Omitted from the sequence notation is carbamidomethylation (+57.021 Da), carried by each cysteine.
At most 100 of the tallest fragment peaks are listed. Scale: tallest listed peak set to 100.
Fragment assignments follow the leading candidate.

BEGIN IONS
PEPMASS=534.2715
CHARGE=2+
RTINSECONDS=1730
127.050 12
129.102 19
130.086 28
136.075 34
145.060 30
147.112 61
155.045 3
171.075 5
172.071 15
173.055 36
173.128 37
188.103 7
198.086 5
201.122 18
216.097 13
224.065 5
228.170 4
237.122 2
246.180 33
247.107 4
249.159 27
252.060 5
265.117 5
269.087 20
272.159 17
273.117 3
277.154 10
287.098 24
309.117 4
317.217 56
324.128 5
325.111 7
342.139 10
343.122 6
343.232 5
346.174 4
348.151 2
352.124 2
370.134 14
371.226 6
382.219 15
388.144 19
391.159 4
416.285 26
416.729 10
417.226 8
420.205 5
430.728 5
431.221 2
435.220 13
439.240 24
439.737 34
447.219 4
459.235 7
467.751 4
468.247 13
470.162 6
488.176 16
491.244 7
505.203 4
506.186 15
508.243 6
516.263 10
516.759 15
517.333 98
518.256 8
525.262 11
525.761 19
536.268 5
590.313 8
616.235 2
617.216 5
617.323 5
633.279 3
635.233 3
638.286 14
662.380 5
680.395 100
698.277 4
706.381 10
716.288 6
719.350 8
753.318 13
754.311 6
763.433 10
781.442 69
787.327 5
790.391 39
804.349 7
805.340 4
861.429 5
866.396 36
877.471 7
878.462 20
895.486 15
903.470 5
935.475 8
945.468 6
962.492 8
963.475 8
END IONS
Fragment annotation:
m/z 147.112: y1 +K
m/z 246.180: y2 +V
m/z 317.217: y3 +A
m/z 416.285: y4 +V
m/z 517.333: y5 +T
m/z 680.395: y6 +Y
m/z 781.442: y7 +T
m/z 895.486: y8 +N
m/z 173.055: b2 +DG
m/z 287.098: b3 +N
m/z 388.144: b4 +T
m/z 129.102: y1-H2O
m/z 130.086: y1-NH3
m/z 228.170: y2-H2O
m/z 662.380: y6-H2O
m/z 763.433: y7-H2O
m/z 382.219: y7-H2O(2+)
m/z 877.471: y8-H2O
m/z 878.462: y8-NH3
m/z 439.240: y8-H2O(2+)
m/z 439.737: y8-NH3(2+)
m/z 935.475: y9-NH3
m/z 467.751: y9-H2O(2+)
m/z 468.247: y9-NH3(2+)
m/z 155.045: b2-H2O
m/z 269.087: b3-H2O
m/z 370.134: b4-H2O
m/z 635.233: b6-NH3
m/z 804.349: b8-H2O
m/z 805.340: b8-NH3
m/z 145.060: a2
m/z 525.262: precursor-H2O(2+)
m/z 525.761: precursor-NH3(2+)
m/z 172.071: GN internal
m/z 173.128: TV-CO internal
m/z 188.103: NT-CO internal
m/z 198.086: NT-H2O internal
m/z 201.122: TV internal
m/z 216.097: NT internal
m/z 237.122: TY-CO internal
m/z 247.107: TY-H2O internal
m/z 265.117: TY internal
m/z 272.159: TVA internal
m/z 273.117: GNT internal
m/z 371.226: TVAV internal
m/z 435.220: YTVA internal
m/z 136.075: Y immonium
Hits:
#1 DGNTYTVAVK: 0.99
Mods: none | Monoisotopic mass: 1066.5295 Da | Share of listed intensity explained: 69% | Bonds covered: 8 of 9 | Order not fixed by the main ion series: D1-G2

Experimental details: The sample comes from Homo sapiens. Digestion was done with trypsin. Method used for fragmentation: HCD.